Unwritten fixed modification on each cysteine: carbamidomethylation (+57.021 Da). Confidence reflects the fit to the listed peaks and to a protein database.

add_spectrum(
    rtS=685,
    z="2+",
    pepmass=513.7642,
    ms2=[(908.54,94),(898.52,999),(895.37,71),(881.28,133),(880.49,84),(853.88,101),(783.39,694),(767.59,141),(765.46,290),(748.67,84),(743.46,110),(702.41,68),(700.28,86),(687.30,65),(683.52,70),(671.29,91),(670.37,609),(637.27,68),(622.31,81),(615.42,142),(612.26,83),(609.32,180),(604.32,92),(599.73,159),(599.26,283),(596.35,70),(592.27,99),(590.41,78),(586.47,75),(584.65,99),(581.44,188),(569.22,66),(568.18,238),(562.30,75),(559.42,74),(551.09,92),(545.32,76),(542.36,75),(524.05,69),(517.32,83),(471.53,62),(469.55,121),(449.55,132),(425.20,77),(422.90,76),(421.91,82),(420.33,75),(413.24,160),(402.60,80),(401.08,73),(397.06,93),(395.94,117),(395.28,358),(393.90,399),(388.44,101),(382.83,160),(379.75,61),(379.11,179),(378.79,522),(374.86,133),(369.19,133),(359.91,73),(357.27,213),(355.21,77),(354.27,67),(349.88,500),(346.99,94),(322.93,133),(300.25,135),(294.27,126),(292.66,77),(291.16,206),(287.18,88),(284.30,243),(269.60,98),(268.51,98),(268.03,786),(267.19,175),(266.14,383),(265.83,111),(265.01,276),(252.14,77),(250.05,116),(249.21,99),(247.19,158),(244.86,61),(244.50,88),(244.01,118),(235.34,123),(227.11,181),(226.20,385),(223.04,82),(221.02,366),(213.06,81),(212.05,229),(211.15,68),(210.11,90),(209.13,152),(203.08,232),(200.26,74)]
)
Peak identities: y2 284.30, y3 413.24, y5 599.26, y6 670.37, y7 783.39, y8 898.52, b2 244.01, b3 357.27, b7 743.46, b8 880.49, y2-H2O 266.14, b2-H2O 226.20, b6-H2O 596.35, y6 isotope 671.29
Possible peptides:
  KDLAADEHK, probability 0.99
Intensity explained: 27% | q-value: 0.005 | Species: Homo sapiens | Neutral mass: 1025.514 Da

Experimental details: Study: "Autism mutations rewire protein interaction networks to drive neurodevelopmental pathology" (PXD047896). The origin of the sample is Homo sapiens. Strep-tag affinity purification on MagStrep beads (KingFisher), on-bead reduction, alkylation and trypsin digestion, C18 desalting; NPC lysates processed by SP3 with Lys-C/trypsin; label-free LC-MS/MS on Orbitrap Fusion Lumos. Sample conditions: method: Orbitrap Fusion Lumos, label-free. Digested with trypsin. Which fragmentation method? HCD. Expect fragment mass errors of up to 0.5 m/z.